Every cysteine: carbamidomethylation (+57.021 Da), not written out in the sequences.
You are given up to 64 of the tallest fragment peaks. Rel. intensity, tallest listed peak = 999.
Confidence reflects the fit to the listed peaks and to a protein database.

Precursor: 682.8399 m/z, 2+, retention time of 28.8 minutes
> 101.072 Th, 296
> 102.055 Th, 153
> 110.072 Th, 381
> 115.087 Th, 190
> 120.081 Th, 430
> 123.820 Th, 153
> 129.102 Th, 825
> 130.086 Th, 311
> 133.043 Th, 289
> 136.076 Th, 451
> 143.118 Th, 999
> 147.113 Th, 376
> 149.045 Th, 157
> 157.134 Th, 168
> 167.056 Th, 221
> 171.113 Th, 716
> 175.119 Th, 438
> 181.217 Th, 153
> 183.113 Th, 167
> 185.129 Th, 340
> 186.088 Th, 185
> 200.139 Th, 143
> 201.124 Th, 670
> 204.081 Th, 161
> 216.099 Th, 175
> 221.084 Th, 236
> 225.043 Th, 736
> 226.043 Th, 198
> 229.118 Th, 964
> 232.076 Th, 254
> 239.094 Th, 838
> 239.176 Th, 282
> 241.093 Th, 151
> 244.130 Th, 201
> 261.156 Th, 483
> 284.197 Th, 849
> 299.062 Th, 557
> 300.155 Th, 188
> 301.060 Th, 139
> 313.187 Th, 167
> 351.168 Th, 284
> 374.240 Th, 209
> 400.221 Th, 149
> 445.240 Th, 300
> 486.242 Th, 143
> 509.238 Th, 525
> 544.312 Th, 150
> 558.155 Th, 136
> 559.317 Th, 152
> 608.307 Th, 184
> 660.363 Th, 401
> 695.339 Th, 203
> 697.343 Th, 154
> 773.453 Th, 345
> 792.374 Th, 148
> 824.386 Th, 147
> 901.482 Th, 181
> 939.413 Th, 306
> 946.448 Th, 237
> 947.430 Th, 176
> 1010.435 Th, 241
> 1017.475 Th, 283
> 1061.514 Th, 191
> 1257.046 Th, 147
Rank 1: GILAADESVGTM(ox)GK
Certainty: near certain
Modified residues: oxidation on M12
Theoretical neutral mass: 1363.6653 Da
Precursor mass error: -0.1 ppm
Intensity explained: 34%
Cleavages seen: 9 of 13
Source protein: Fructose-bisphosphate aldolase (RRG08_045548, A0AAE1AD25)
Protein positions: 68-81
Residues the ladder does not order: G1-I2, G10-T11, M12-G13
Identified fragments: 147.11 y1+; 351.17 y3+; 509.24 y5+; 608.31 y6+; 695.34 y7+; 824.39 y8+; 939.41 y9+; 171.11 b2+; 284.20 b3+; 129.10 y1-H2O+; 130.09 y1-NH3+; 445.24 y5-CH4SO+; 544.31 y6-CH4SO+; 946.45 y10-CH4SO+; 143.12 a2+; 244.13 internal SVG; 102.06 immonium E

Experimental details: In terms of species, the sample is from Elysia crispata. Mucus extracted in Tris/urea/SDS buffer, reduced, alkylated, acetone-precipitated; SDS-PAGE, in-gel trypsin digestion; nanoLC (EASY-Spray C18, 120 min gradient) on Q Exactive Orbitrap MS/MS. Experimental condition: material: mucus; time: adult. Proteolytic enzyme: trypsin. Precursors were fragmented using HCD; instrument: Q Exactive.